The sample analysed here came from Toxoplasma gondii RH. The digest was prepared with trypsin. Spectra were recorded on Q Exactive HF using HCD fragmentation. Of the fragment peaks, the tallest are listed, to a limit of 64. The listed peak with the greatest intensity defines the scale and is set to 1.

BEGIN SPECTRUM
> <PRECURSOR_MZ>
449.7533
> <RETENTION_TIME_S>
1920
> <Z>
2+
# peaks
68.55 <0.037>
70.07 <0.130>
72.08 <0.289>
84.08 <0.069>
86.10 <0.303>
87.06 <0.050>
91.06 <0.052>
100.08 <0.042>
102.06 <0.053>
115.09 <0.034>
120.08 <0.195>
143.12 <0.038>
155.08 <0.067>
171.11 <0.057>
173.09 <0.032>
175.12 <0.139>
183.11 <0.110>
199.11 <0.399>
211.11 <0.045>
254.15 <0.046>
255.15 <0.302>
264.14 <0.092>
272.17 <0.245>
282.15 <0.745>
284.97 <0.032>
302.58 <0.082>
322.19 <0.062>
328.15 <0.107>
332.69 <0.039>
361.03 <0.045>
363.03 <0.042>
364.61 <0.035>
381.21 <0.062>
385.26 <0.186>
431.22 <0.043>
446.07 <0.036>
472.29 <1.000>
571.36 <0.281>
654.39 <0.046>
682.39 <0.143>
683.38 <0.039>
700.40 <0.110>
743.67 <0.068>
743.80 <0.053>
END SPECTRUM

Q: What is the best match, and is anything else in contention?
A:
  TPEVSLPR	0.99

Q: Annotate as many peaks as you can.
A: 70.07 Imm-P; 72.08 Imm-V; 86.10 Imm-L/I; 102.06 Imm-E; 171.11 a2; 175.12 y1; 199.11 b2; 255.15 y2-NH3; 272.17 y2; 328.15 b3; 385.26 y3; 472.29 y4; 571.36 y5; 682.39 y6-H2O; 683.38 y6-NH3; 700.40 y6

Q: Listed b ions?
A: b2 and b3.